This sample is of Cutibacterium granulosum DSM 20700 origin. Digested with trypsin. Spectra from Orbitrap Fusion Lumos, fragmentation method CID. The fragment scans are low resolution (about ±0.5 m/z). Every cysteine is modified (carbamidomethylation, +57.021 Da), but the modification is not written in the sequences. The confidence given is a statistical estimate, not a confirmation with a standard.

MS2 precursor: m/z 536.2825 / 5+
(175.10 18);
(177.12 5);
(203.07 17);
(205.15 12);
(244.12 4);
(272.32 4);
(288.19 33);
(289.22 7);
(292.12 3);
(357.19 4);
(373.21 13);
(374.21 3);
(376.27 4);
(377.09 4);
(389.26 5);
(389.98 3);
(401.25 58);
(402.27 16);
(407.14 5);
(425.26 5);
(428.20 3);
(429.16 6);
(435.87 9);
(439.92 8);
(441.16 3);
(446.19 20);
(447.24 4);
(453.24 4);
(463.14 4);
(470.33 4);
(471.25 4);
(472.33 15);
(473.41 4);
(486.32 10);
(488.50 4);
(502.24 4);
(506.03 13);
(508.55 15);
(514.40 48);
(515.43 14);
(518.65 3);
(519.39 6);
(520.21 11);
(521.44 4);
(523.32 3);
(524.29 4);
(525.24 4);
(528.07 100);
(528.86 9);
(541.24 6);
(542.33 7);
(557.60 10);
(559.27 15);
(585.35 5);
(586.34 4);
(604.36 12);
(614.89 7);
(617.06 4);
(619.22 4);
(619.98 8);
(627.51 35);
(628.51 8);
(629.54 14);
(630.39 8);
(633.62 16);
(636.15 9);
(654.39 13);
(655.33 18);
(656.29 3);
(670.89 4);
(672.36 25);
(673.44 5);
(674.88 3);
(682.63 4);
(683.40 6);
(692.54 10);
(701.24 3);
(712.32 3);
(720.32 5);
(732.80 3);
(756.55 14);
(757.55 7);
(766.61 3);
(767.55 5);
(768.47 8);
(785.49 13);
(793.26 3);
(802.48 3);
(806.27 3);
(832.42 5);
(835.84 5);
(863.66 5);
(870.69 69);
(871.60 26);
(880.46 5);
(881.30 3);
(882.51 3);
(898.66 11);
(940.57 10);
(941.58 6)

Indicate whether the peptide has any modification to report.
The answer is no.

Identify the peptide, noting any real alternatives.
FGSDLLCSKPDTVELHGVHIVTPR
Confidence in the match: high

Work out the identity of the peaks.
175.10 y1, 177.12 a2, 205.15 b2, 292.12 b3, 373.21 y3, 374.21 y3 13C, 407.14 b4, 439.92 y8(2+), 472.33 y4, 473.41 y4 13C, 502.24 b5-18, 508.55 y9(2+), 520.21 b5, 557.60 y15(3+), 585.35 y5, 880.46 b8, 881.30 b8 13C

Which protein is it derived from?
Uncharacterized protein (H641_03515, U1FCF0), residues 158 to 181.

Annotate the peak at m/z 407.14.
That peak, m/z 407.14, is b4: the first 4 residues (FGSD), charge 1+.

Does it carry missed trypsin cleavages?
Zero.